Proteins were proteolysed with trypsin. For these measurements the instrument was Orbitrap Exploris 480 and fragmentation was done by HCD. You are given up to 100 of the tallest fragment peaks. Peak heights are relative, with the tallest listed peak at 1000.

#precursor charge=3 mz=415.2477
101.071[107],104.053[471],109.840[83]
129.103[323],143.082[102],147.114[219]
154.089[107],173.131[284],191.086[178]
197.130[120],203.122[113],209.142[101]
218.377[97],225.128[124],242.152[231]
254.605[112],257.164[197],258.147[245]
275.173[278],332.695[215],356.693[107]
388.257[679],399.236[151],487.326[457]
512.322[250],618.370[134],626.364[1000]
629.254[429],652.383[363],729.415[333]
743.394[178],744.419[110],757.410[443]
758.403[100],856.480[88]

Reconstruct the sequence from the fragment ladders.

The neutral mass calculated from the precursor m/z 415.2477 and charge 3+ is 1242.721 Da.

y ions in order from the C-terminus, measured from water plus a proton (19.018):
y1 147.114: +128.096 = K
y2 275.173: +128.059 = Q
y3 388.257: +113.084 = L/I
y4 487.326: +99.069 = V
y5 618.370: +131.044 = M
Beyond the last y ion, up to the whole peptide (MH+): 625.36 = unidentified residues

b series, read from the N-terminus, starting from a proton (1.007):
b ion 399.236: +398.229 = unidentified residues
b ion 512.322: +113.086 = L/I
b ion 626.364: +114.042 = N
b ion 757.410: +131.046 = M
b ion 856.480: +99.070 = V
Remaining mass between the last b ion and MH+ - H2O: 369.24 = unidentified residues

These steps get as far as (398.229 Da)LNMVLQK, leaving the gaps open. L stands for leucine or isoleucine, which have the same mass.

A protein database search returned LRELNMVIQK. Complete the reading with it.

Gap 398.229 -> LRE (398.228)
Whole peptide: calculated 1242.712 Da, measured 1242.721.

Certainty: 99%
Assignments:
147.114  y1
275.173  y2
388.257  y3
487.326  y4
618.370  y5
399.236  b3
512.322  b4
626.364  b5
757.410  b6
856.480  b7
129.103  y1-H2O
257.164  y2-H2O
258.147  y2-NH3
729.415  a6
242.152  internal IQ
101.071  immonium Q
104.053  immonium M